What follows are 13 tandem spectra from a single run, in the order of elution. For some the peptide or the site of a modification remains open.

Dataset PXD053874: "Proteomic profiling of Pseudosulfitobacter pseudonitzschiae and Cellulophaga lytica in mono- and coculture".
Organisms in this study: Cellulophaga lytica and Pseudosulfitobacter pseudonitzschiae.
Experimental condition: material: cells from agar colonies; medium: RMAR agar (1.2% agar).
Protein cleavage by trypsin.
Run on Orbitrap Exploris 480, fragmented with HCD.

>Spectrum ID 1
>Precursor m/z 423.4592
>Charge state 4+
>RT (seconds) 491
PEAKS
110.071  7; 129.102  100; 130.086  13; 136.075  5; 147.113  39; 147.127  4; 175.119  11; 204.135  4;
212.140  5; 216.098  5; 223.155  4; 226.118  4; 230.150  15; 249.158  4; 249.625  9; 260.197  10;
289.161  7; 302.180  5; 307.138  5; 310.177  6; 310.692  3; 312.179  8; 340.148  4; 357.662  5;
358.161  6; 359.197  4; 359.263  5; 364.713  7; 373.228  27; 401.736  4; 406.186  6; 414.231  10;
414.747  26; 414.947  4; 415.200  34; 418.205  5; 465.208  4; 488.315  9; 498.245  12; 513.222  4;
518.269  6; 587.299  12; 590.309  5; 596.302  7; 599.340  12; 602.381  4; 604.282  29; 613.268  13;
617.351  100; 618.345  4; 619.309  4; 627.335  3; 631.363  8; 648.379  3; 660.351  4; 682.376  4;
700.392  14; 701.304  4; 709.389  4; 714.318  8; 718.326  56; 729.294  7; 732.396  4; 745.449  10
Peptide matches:
#1 KKYDLNTNTN[+0.9840]GEHR - 99%
Error: +0.4 ppm; Share of listed intensity explained: 25%; Bond coverage: 8 of 13; Precursor neutral mass: 1689.808 Da
Fragment assignments: 175.119 y1, 312.179 y2, 498.245 y4, 249.625 y4 2+, 613.268 y5, 307.138 y5 2+, 714.318 y6, 357.662 y6 2+, 465.208 y8 2+, 129.102 b2 2+, 648.379 b5, 513.222 y9-H2O 2+, 110.071 imm. H, 136.075 imm. Y

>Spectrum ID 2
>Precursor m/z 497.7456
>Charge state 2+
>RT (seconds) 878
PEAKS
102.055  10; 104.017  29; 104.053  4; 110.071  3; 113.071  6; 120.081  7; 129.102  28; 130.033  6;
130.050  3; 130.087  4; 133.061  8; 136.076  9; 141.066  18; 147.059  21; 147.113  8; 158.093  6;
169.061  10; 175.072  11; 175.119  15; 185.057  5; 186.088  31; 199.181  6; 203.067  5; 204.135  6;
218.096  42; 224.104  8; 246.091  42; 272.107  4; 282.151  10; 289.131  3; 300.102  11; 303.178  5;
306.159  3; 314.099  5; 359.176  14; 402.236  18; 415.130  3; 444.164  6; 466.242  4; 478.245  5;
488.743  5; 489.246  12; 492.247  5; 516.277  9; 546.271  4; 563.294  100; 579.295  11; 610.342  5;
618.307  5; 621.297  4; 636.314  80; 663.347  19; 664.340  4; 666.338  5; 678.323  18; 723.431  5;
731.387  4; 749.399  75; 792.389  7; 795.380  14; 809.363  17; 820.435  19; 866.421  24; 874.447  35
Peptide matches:
#1 C[+71.0371]AIGTTAMR - 90%
Precursor neutral mass: 993.477 Da
Fragment assignments: 175.119 y1, 306.159 y2, 478.245 y4, 579.295 y5, 636.314 y6, 749.399 y7, 820.435 y8, 246.091 b2, 359.176 b3, 158.093 y1-NH3, 289.131 y2-NH3, 618.307 y6-H2O, 731.387 y7-H2O, 147.059 a1, 218.096 a2, 488.743 prec-H2O 2+, 104.053 imm. M

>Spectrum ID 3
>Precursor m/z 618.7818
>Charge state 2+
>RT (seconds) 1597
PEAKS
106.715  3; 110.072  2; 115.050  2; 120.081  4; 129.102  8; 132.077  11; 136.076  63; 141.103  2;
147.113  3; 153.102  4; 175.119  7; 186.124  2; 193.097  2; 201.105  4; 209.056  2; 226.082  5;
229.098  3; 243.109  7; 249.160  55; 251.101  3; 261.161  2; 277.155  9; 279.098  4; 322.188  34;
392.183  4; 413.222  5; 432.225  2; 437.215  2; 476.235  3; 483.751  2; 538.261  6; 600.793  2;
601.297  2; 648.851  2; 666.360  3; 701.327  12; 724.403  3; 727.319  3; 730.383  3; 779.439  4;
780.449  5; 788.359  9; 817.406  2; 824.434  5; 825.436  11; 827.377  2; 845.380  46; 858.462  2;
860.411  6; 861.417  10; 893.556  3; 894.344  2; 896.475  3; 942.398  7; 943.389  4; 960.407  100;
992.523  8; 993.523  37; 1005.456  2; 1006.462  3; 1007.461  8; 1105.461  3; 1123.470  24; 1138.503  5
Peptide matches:
#1 LYDGSYTDFR - 99%
Error: +2.6 ppm; Share of listed intensity explained: 65%; Bond coverage: 9 of 9; Precursor neutral mass: 1235.549 Da
Fragment assignments: 175.119 y1, 322.188 y2, 437.215 y3, 538.261 y4, 701.327 y5, 788.359 y6, 845.380 y7, 960.407 y8, 1123.470 y9, 277.155 b2, 392.183 b3, 827.377 y7-H2O, 942.398 y8-H2O, 943.389 y8-NH3, 1105.461 y9-H2O, 249.160 a2, 251.101 internal SY, 279.098 internal YD, 120.081 imm. F, 136.076 imm. Y

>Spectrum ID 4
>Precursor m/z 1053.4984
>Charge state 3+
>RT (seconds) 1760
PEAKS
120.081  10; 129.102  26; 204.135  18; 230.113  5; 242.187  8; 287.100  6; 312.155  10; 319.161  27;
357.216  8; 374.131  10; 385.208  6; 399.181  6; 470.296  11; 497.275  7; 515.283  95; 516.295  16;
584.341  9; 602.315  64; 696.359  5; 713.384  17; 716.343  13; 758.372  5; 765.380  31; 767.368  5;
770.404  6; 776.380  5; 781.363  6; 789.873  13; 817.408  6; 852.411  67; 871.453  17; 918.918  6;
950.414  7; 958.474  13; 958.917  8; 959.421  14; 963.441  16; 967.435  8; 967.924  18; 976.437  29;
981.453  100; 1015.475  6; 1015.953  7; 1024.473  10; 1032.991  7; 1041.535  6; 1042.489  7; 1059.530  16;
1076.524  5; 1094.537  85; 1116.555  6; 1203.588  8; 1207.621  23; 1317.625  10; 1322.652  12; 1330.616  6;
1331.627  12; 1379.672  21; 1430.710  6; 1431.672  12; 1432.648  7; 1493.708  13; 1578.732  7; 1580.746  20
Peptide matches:
#1 LKDINEGTSTGSNNFSNGDIIESYSPVDGK - 99%
Error: +1.5 ppm; Share of listed intensity explained: 85%; Bond coverage: 25 of 29; Precursor neutral mass: 3157.473 Da
Fragment assignments: 204.135 y2, 319.161 y3, 515.283 y5, 602.315 y6, 765.380 y7, 852.411 y8, 981.453 y9, 1094.537 y10, 1207.621 y11, 1322.652 y12, 1379.672 y13, 1493.708 y14, 1580.746 y15, 242.187 b2, 357.216 b3, 470.296 b4, 584.341 b5, 713.384 b6, 770.404 b7, 871.453 b8, 1059.530 b10, 1116.555 b11, 1203.588 b12, 1317.625 b13, 1431.672 b14, 716.343 b14 2+, 1578.732 b15, 789.873 b15 2+, 918.918 b18 2+, 976.437 b19 2+, 129.102 y1-H2O, 497.275 y5-H2O, 963.441 y9-H2O, 1076.524 y10-H2O, 696.359 b6-NH3, 781.363 b15-NH3 2+, 967.435 b19-H2O 2+, 967.924 b19-NH3 2+, 1024.473 b20-NH3 2+, 287.100 internal NGD, 312.155 internal PVD, 374.131 internal SNGD, 120.081 imm. F

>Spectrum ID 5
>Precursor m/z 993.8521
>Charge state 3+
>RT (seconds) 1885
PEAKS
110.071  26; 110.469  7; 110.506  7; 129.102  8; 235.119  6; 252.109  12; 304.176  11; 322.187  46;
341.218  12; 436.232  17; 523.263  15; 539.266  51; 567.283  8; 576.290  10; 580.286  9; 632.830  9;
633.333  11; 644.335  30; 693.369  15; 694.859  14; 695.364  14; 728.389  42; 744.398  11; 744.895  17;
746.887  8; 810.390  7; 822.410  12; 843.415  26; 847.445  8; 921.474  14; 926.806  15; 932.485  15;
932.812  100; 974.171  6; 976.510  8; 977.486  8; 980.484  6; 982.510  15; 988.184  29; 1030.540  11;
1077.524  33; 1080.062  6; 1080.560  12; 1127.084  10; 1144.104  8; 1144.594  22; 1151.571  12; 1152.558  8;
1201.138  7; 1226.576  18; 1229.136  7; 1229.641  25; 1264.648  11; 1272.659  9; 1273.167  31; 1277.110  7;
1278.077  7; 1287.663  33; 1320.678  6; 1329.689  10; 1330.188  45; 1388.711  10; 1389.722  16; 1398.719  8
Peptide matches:
#1 AIHNSGIEVTEIIDVTPLPHN[+0.9840]GC[+71.0371]RPPK - 90%
Precursor neutral mass: 2978.534 Da
Fragment assignments: 341.218 y3, 728.389 y6, 843.415 y7, 980.484 y8, 1077.524 y9, 539.266 y9 2+, 1287.663 y11, 644.335 y11 2+, 1388.711 y12, 694.859 y12 2+, 744.398 y13 2+, 1144.104 y20 2+, 1229.136 y22 2+, 1272.659 y23 2+, 1329.689 y24 2+, 322.187 b3, 436.232 b4, 523.263 b5, 580.286 b6, 693.369 b7, 822.410 b8, 921.474 b9, 1151.571 b11, 576.290 b11 2+, 1264.648 b12, 632.830 b12 2+, 746.887 b14 2+, 129.102 y1-H2O, 1320.678 y24-H2O 2+, 304.176 b3-H2O, 567.283 b11-H2O 2+, 988.184 prec-NH3 3+, 235.119 internal PH, 252.109 internal HN, 110.071 imm. H, 633.333 b12 2+ iso1, 695.364 y12 2+ iso1, 744.895 y13 2+ iso1, 1389.722 y12 iso1

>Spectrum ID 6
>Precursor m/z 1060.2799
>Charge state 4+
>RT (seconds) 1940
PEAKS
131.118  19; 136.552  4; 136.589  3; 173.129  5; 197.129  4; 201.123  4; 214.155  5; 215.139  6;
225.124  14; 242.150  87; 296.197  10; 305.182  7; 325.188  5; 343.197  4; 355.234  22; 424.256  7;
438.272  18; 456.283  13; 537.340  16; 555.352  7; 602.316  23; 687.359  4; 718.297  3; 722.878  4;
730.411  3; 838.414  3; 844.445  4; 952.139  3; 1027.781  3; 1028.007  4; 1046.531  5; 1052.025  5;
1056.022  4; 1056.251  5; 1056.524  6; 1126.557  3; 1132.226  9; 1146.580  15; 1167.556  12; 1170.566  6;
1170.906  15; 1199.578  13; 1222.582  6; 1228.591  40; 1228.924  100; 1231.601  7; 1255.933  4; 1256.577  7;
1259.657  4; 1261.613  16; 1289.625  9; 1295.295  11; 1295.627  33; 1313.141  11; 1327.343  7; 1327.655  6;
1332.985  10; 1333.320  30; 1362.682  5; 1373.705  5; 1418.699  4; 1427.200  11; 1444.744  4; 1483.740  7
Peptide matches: no peptide assigned
Precursor neutral mass: 4237.090 Da

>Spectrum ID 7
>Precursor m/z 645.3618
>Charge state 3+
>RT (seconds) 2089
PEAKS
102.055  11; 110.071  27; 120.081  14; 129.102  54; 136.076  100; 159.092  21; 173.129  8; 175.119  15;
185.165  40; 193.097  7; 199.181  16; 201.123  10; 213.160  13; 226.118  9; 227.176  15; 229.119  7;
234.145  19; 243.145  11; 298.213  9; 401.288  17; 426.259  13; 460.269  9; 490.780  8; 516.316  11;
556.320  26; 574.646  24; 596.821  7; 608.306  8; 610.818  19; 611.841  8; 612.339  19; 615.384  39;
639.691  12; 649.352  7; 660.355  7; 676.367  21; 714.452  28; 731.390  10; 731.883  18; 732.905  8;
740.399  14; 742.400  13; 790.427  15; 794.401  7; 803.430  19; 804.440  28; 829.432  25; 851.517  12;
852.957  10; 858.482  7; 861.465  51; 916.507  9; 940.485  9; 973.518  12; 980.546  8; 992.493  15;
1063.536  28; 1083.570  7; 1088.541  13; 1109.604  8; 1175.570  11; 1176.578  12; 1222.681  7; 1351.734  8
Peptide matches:
#1 VINKQELEEHVVDLLR - 99%
Error: +0.2 ppm; Share of listed intensity explained: 53%; Bond coverage: 14 of 15; Precursor neutral mass: 1933.064 Da
Fragment assignments: 175.119 y1, 401.288 y3, 516.316 y4, 615.384 y5, 714.452 y6, 851.517 y7, 426.259 y7 2+, 980.546 y8, 490.780 y8 2+, 1109.604 y9, 1222.681 y10, 611.841 y10 2+, 1351.734 y11, 676.367 y11 2+, 740.399 y12 2+, 804.440 y13 2+, 861.465 y14 2+, 574.646 y14 3+, 612.339 y15 3+, 213.160 b2, 1083.570 b9, 610.818 b10 2+, 660.355 b11 2+, 731.390 y12-H2O 2+, 731.883 y12-NH3 2+, 852.957 y14-NH3 2+, 185.165 a2, 639.691 prec-NH3 3+, 199.181 internal LL-CO, 201.123 internal DL-CO, 227.176 internal LL, 229.119 internal DL, 243.145 internal NK, 102.055 imm. E, 110.071 imm. H

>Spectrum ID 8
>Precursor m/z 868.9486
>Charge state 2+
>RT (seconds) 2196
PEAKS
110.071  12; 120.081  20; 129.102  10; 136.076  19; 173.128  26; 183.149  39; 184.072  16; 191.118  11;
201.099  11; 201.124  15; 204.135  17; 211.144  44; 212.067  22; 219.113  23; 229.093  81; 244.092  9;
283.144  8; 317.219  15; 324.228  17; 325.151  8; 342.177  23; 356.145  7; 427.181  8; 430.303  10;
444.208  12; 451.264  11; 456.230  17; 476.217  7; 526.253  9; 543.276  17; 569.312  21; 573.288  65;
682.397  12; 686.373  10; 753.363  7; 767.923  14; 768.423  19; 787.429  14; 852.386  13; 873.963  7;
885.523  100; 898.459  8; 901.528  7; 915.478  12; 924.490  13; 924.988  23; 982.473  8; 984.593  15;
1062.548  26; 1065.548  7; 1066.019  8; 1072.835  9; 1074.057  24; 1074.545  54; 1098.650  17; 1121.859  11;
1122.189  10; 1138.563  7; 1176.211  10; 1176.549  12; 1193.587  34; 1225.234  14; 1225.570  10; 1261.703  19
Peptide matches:
#1 FAAGEYNVPC[+71.0371]ALIIGK - 85%
Precursor neutral mass: 1735.883 Da
Fragment assignments: 204.135 y2, 317.219 y3, 430.303 y4, 885.523 y8, 984.593 y9, 1261.703 y11, 219.113 b2, 476.217 b5, 852.386 b8, 129.102 y1-H2O, 191.118 a2, 456.230 internal PC[+71.0371]AL, 569.312 internal PC[+71.0371]ALI, 682.397 internal PC[+71.0371]ALII, 120.081 imm. F, 136.076 imm. Y

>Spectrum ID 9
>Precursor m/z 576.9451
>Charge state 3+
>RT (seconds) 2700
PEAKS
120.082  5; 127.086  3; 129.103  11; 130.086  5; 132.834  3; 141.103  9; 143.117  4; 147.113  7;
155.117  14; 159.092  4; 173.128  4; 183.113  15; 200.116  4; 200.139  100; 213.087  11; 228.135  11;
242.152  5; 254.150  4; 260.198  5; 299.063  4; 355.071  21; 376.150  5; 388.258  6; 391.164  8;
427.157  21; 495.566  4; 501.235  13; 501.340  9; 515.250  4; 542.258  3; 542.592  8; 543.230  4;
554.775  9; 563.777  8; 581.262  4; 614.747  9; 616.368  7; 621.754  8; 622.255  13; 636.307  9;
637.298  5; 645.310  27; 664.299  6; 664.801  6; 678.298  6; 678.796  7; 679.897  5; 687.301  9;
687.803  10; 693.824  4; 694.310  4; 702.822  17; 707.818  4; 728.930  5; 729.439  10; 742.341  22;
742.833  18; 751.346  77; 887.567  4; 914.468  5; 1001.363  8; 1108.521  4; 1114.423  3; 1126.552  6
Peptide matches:
#1 NIPDYPDFLDIQIK, carrying a calcium ion in place of two protons (+37.947 Da) at an undetermined site - 90%
Precursor neutral mass: 1727.813 Da
Fragment assignments: 147.113 y1, 260.198 y2, 388.258 y3, 501.340 y4, 616.368 y5, 515.250 y8 2+, 1126.552 y9, 563.777 y9 2+, 645.310 y10 2+, 702.822 y11 2+, 751.346 y12 2+, 501.235 y12 3+, 228.135 b2, 129.103 y1-H2O, 130.086 y1-NH3, 554.775 y9-H2O 2+, 636.307 y10-H2O 2+, 693.824 y11-H2O 2+, 694.310 y11-NH3 2+, 742.341 y12-H2O 2+, 742.833 y12-NH3 2+, 200.139 a2, 213.087 internal PD, 242.152 internal IQ, 376.150 internal PDY, 120.082 imm. F

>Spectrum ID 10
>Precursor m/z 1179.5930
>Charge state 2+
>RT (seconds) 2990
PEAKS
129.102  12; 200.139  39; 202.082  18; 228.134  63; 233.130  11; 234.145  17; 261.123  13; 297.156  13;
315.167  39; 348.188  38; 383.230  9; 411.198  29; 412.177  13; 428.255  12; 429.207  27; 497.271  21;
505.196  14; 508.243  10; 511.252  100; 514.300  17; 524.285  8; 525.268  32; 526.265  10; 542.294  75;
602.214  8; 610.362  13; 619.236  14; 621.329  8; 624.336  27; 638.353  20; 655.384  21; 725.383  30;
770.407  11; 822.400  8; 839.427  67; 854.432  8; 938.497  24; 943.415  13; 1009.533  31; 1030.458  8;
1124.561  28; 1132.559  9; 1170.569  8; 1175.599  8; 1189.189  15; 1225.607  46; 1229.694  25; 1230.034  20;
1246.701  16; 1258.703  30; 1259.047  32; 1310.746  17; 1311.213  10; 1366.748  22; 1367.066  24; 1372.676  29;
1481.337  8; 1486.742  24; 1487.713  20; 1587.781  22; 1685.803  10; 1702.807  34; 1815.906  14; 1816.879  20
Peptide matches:
#1 NLSNLLDTNFTDAVNTIYNSK as its M+1 isotope - 99%
Share of listed intensity explained: 66%; Bond coverage: 17 of 20; Precursor neutral mass: 2357.171 Da (M+1 peak)
Fragment assignments: 234.145 y2, 348.188 y3, 511.252 y4, 624.336 y5, 725.383 y6, 839.427 y7, 938.497 y8, 1009.533 y9, 1124.561 y10, 1225.607 y11, 1372.676 y12, 1587.781 y14, 1702.807 y15, 228.134 b2, 315.167 b3, 429.207 b4, 542.294 b5, 655.384 b6, 770.407 b7, 1132.559 b10, 129.102 y1-H2O, 822.400 y7-NH3, 297.156 b3-H2O, 411.198 b4-H2O, 524.285 b5-H2O, 525.268 b5-NH3, 638.353 b6-NH3, 854.432 b8-NH3, 200.139 a2, 514.300 a5, 1170.569 prec-NH3 2+, 202.082 internal SN

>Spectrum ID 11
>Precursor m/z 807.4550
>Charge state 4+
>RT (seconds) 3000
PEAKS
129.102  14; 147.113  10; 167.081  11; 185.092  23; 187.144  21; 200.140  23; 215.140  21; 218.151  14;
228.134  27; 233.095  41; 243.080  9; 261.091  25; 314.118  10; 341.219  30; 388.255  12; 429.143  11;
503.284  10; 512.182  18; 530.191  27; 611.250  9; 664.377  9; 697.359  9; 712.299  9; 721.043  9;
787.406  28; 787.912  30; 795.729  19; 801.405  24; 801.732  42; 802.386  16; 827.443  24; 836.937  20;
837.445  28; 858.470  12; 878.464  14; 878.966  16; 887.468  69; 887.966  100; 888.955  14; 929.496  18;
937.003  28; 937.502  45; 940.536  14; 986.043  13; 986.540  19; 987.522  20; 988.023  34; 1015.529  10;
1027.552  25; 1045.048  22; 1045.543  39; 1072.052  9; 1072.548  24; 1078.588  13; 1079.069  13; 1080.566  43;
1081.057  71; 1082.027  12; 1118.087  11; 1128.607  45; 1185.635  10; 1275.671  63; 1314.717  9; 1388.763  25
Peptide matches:
#1 TLVATLPVYLNALTGNGVHLVTVN[+0.9840]DYLAKR - 45%
#2 TLVATLPVYLNALTGN[+0.9840]GVHLVTVNDYLAKR - 5%
Localization is not certain.
Precursor neutral mass: 3225.791 Da
Fragment assignments for the first candidate: 1080.566 y9, 878.966 y16 2+, 929.496 y17 2+, 986.043 y18 2+, 1078.588 y20 2+, 1314.717 y24 2+, 215.140 b2, 940.536 b9-H2O, 187.144 a2, 986.540 y18 2+ iso1

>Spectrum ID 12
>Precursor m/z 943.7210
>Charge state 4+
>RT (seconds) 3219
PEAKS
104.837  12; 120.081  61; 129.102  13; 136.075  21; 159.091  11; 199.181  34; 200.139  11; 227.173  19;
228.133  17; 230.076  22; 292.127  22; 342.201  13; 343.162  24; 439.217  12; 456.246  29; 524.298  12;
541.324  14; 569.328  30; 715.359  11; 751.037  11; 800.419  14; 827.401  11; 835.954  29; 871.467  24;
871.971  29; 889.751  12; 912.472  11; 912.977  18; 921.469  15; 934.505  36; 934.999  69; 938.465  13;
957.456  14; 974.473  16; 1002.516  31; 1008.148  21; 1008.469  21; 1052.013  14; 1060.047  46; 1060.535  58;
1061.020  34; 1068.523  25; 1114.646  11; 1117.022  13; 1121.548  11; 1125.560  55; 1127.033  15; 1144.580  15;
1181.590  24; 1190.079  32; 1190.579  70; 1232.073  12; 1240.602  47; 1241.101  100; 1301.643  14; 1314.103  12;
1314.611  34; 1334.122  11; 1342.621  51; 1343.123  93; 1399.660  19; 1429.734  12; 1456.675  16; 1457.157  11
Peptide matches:
#1 LLDNLYQNLGFTEMDDFAAGIKSLYNRPYFNK as its M+1 isotope - 85%
Share of listed intensity explained: 65%; Bond coverage: 15 of 31; Precursor neutral mass: 3770.855 Da (M+1 peak)
Fragment assignments: 1301.643 y10, 1429.734 y11, 835.954 y14 2+, 871.467 y15 2+, 1002.516 y17 2+, 1060.047 y18 2+, 1125.560 y19 2+, 1190.079 y20 2+, 1240.602 y21 2+, 827.401 y21 3+, 1342.621 y23 2+, 227.173 b2, 342.201 b3, 456.246 b4, 569.328 b5, 1144.580 b10, 129.102 y1-H2O, 921.469 y7-NH3, 1117.022 y19-NH3 2+, 1232.073 y21-NH3 2+, 1334.122 y23-NH3 2+, 439.217 b4-NH3, 715.359 b6-NH3, 957.456 b8-NH3, 199.181 a2, 200.139 internal NL-CO, 228.133 internal NL, 230.076 internal DN, 292.127 internal YQ, 343.162 internal LDN, 120.081 imm. F, 136.075 imm. Y, 871.971 y15 2+ iso1, 1190.579 y20 2+ iso1, 1241.101 y21 2+ iso1, 1343.123 y23 2+ iso1

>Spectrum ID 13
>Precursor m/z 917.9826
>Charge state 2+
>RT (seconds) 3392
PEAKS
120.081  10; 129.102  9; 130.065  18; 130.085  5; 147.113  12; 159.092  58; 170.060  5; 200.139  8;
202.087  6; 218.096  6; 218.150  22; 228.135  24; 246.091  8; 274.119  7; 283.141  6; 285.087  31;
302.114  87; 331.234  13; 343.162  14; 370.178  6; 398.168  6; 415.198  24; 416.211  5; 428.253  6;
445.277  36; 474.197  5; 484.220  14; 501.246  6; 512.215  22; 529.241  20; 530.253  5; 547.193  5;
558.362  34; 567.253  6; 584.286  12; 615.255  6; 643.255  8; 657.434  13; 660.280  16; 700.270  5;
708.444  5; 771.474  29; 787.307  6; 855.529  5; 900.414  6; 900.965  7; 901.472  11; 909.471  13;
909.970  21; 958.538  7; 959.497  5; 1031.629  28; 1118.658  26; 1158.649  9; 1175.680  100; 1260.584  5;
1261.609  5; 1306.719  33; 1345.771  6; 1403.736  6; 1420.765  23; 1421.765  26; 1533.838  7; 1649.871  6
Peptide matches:
#1 WDLNMGSLFNVLNLAK - 99%
Error: +3.2 ppm; Share of listed intensity explained: 80%; Bond coverage: 13 of 15; Precursor neutral mass: 1833.951 Da
Fragment assignments: 147.113 y1, 218.150 y2, 331.234 y3, 445.277 y4, 558.362 y5, 657.434 y6, 771.474 y7, 1031.629 y9, 1118.658 y10, 1175.680 y11, 1306.719 y12, 1420.765 y13, 1533.838 y14, 302.114 b2, 415.198 b3, 529.241 b4, 660.280 b5, 129.102 y1-H2O, 130.085 y1-NH3, 200.139 y2-H2O, 428.253 y4-NH3, 1158.649 y11-NH3, 1403.736 y13-NH3, 512.215 b4-NH3, 643.255 b5-NH3, 700.270 b6-NH3, 787.307 b7-NH3, 1260.584 b11-NH3, 274.119 a2, 501.246 a4, 909.471 prec-NH3 2+, 218.096 internal NM-CO, 228.135 internal LN, 246.091 internal NM, 343.162 internal DLN, 120.081 imm. F, 159.092 imm. W, 909.970 prec-NH3 2+ iso1, 1421.765 y13 iso1